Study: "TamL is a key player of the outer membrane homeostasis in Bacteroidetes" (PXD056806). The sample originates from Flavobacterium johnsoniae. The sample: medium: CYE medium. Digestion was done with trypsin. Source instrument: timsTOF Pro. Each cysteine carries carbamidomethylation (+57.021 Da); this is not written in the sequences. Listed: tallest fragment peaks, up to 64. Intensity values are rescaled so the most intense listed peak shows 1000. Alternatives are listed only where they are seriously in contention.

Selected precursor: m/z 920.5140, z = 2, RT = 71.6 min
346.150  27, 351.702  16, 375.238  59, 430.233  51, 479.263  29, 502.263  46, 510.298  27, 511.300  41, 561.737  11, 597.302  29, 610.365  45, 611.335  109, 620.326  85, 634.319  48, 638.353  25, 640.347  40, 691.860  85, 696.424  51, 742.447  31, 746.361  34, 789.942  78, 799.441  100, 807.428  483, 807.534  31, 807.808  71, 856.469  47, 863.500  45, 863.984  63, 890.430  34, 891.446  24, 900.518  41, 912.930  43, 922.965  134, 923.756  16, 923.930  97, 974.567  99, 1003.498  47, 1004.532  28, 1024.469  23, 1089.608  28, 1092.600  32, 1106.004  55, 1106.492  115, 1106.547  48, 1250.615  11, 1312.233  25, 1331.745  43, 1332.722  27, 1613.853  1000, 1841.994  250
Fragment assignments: 479.263 is int(IDLH), 510.298 is b5+, 611.335 is y5+, 638.353 is b6+, 807.428 is y14++, 863.984 is y15++, 974.567 is y8+, 1089.608 is y9+, 1613.853 is y14+
Likeliest peptide: LLPGEQIDLHITYISK
Match confidence: 0.90
Modifications: none
Molecular formula: C85H138N20O25
Monoisotopic mass: 1839.0142 Da
Precursor mass error: -0.4 ppm
Bond coverage: 7 of 15
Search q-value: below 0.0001
Protein match: Aminopeptidase (SAMN05444388_11423, A0A1M5UJM0)
Organism: Flavobacterium johnsoniae
Measured neutral mass: 1839.013 Da